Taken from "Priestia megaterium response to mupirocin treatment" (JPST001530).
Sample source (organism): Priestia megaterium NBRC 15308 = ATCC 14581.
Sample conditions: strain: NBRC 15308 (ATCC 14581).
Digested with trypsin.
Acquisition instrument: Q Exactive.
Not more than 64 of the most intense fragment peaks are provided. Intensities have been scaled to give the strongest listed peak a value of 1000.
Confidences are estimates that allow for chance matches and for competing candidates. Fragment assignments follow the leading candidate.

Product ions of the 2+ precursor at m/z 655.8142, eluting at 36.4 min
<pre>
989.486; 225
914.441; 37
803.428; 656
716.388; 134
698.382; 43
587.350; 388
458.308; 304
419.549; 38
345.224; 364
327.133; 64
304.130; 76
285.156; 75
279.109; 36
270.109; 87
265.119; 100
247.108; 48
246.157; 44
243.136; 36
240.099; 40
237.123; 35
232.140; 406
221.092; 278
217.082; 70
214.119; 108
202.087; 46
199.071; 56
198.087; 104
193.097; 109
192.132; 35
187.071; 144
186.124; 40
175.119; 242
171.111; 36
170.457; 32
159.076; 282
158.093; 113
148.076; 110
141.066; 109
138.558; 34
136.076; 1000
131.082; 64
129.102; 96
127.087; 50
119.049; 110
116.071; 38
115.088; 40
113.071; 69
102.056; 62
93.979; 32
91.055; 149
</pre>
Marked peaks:
mz,ion
175.119,y1
232.140,y2
345.224,y3
458.308,y4
587.350,y5
716.388,y6
803.428,y7
989.486,y9
221.092,b2
158.093,y1-NH3
698.382,y6-H2O
304.130,b3-H2O
193.097,a2
131.082,GT-CO internal
141.066,GT-H2O internal
159.076,GT internal
171.111,IG internal
187.071,GE internal
199.071,ES-H2O internal
217.082,ES internal
102.056,imm. E
136.076,imm. Y
Match: YGTGESEEIIGR, firm
PTMs: none
Formula: C55H87N15O22
Theoretical neutral mass: 1309.6150 Da
Precursor error: -0.9 ppm
Matched intensity: 75%
Cleavages seen: 9 of 11
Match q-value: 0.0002
Taxon: Priestia megaterium
Observed mass: 1309.614 Da